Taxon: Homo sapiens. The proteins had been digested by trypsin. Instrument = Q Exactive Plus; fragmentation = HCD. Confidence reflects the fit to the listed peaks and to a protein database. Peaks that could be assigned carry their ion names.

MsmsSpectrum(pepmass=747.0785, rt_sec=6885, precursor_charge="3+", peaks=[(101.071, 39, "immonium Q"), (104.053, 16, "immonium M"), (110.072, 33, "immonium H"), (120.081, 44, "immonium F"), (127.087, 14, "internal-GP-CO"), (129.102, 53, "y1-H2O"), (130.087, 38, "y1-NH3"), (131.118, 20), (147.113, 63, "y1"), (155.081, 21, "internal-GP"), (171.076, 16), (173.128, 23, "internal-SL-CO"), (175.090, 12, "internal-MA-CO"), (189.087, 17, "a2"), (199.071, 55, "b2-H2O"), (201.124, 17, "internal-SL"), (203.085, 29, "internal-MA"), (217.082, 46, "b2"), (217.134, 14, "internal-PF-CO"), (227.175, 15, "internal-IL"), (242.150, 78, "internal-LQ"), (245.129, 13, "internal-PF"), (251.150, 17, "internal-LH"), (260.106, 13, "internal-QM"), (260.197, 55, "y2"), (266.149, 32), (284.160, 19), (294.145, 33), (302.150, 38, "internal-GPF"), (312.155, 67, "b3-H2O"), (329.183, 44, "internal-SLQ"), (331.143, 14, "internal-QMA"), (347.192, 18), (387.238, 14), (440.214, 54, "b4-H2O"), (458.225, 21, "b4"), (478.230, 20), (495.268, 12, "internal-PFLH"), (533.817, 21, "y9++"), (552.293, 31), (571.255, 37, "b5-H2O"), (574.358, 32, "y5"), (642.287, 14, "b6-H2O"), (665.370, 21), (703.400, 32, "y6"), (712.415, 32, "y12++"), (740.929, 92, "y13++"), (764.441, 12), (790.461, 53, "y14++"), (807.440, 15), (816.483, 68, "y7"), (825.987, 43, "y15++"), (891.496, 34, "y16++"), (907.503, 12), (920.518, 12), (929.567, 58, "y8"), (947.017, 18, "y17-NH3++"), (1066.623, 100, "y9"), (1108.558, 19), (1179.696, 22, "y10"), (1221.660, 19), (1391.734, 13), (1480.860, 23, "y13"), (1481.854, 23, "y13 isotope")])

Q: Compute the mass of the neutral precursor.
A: (m/z − 1.00728) × 3 = 2238.214 Da.

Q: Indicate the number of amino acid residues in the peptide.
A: Length: 20 residues.

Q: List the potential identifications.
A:
1. ESLQMAVGPFLHILESNLLK (0.99)

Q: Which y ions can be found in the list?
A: y1, y2, y5, y6, y7, y8, y9, y10, y12, y13, y14, y15 and y16.